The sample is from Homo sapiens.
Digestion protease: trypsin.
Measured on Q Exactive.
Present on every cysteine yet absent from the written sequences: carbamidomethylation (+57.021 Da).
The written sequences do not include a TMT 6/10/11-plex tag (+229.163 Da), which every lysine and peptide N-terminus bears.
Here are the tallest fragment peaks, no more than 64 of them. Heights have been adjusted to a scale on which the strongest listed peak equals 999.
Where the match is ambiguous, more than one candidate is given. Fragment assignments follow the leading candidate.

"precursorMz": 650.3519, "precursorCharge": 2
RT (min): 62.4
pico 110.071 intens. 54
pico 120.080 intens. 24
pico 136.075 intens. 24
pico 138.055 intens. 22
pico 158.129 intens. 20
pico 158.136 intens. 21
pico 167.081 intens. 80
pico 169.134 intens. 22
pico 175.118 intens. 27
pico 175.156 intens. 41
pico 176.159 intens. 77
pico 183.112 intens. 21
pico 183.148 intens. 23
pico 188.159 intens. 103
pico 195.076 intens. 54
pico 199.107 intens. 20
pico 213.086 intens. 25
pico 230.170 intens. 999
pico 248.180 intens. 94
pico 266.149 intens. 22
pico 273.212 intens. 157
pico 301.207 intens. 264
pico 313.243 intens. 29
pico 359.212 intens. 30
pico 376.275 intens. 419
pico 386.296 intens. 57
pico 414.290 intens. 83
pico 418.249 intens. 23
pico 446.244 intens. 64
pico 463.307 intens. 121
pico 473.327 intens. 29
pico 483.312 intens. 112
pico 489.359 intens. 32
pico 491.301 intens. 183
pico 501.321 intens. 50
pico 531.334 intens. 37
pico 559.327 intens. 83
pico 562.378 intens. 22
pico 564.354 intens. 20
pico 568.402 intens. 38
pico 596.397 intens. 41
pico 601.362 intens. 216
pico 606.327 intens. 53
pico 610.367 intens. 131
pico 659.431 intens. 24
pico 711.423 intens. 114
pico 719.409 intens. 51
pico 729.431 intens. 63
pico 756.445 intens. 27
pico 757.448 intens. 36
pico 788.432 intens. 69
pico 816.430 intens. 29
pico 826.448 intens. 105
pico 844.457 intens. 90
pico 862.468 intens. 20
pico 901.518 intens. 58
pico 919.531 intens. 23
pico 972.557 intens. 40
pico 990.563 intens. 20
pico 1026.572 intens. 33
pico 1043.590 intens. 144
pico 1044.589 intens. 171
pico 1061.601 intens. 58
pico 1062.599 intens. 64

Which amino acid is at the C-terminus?
K, lysine.

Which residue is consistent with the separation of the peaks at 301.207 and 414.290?
Gap of 113.083 observed, consistent with residue mass 113.084 for leucine or isoleucine (L/I).

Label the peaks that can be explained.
{"376.275": "y1", "491.301": "y2", "606.327": "y3", "719.409": "y4", "301.207": "b1", "414.290": "b2", "788.432": "y5-H3PO4", "901.518": "y6-H3PO4", "483.312": "b3-H3PO4", "596.397": "b4-H3PO4", "711.423": "b5-H3PO4", "826.448": "b6-H3PO4", "273.212": "a1", "386.296": "a2", "601.362": "precursor-H3PO4^2", "230.170": "tag ion"}

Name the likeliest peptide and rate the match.
ALS(+79.97)LDDK, probability 0.99